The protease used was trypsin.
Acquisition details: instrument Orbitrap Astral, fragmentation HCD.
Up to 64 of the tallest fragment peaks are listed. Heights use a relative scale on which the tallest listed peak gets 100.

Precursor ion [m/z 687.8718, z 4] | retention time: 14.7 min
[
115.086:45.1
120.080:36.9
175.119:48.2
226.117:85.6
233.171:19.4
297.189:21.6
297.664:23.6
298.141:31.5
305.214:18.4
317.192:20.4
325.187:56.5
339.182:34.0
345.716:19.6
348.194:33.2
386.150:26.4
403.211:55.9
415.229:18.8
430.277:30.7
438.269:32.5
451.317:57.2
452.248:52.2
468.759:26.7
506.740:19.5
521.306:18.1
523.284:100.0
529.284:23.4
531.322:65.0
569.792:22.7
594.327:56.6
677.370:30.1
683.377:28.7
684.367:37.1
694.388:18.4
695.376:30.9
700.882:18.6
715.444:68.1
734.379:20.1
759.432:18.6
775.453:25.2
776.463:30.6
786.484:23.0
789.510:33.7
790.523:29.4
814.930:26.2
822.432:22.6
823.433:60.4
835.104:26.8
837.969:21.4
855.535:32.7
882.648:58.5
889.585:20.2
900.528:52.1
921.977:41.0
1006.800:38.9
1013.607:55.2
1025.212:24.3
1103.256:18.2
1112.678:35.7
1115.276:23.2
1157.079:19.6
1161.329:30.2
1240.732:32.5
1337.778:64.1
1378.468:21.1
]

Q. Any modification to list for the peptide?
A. Yes, it carries a TMTpro tag on the N-terminus, oxidation on M1 and carbamidomethylation on C10.

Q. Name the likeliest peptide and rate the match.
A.
1. [+304.2071]-M[+15.9949]AATQIDSLC[+57.0215]PQVINAALTLAAR | 99%

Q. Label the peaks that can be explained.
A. 175.119 = y_1; 305.214 = cleaved tag; 317.192 = y_3; 325.187 = internal PQV; 386.150 = internal C[+57.0215]PQ; 430.277 = y_4; 438.269 = internal PQVI; 452.248 = b_1; 523.284 = b_2; 531.322 = y_5; 594.327 = b_3; 677.370 = b_4-H2O; 683.377 = p-H2O++++; 695.376 = b_4; 715.444 = y_7; 759.432 = b_5-CH4SO; 786.484 = y_8; 823.433 = b_5; 900.528 = y_9; 1013.607 = y_10; 1112.678 = y_11; 1240.732 = y_12; 1337.778 = y_13

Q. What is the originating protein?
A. Catenin alpha-2 (CTNNA2, P26232), residues 450 to 472.

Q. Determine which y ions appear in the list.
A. y1, y3, y4, y5, y7, y8, y9, y10, y11, y12 and y13.

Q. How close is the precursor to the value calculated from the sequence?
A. The m/z calculates to 687.8731, so the error is -2.0 ppm.

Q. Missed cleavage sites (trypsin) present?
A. No.